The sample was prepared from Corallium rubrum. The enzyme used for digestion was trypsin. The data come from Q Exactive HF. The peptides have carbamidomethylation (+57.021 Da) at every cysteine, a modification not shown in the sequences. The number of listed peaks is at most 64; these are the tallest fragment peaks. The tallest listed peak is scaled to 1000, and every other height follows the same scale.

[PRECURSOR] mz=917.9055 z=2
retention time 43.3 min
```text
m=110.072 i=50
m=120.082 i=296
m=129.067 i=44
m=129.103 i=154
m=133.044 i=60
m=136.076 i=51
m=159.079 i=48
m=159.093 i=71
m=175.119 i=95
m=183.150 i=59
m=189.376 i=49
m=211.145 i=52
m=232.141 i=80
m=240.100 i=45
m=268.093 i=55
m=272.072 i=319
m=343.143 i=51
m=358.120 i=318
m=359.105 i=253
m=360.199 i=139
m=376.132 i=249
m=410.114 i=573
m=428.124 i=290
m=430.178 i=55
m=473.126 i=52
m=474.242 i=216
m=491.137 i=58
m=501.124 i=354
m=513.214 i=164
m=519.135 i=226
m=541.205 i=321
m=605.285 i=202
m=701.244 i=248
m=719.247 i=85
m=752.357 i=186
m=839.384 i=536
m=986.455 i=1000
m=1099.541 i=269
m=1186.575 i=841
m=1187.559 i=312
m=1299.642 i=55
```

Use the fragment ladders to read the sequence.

Precursor m/z 917.9055 at 2+ works out to 1833.796 Da neutral mass.

y series read C-terminus first; origin at water plus a proton (19.018):
y1 175.119: +156.101 = R
y2 232.141: +57.022 = G
y3 360.199: +128.058 = Q
y4 474.242: +114.043 = N
y5 605.285: +131.043 = M
y6 752.357: +147.072 = F
y7 839.384: +87.027 = S
y8 986.455: +147.071 = F
y9 1099.541: +113.086 = L/I
y10 1186.575: +87.034 = S
y11 1299.642: +113.067 = L/I
From the last y ion to the whole peptide (MH+): 535.16 = a stretch that the mass alone does not identify

Sequence with mass gaps: <gap 535.16>LSLFSFMNQGR. Leu and Ile weigh the same, so both are written L.

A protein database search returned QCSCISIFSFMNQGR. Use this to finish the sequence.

535.16: QC(cam)SC(cam), 535.152 by calculation
The peptide's calculated mass is 1833.796 Da.

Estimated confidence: almost certain
Fragment ions: imm F at 120.08, imm C(cam) at 133.04, y(1) at 175.12, y(2) at 232.14, b(2)-17 at 272.07, b(3)-18 at 358.12, b(3)-17 at 359.11, y(3) at 360.20, b(3) at 376.13, y(4) at 474.24, b(4)-17 at 519.14, y(5) at 605.29, b(6)-17 at 719.25, y(6) at 752.36, y(7) at 839.38, y(8) at 986.46, y(9) at 1099.54, y(10) at 1186.58, y(11) at 1299.64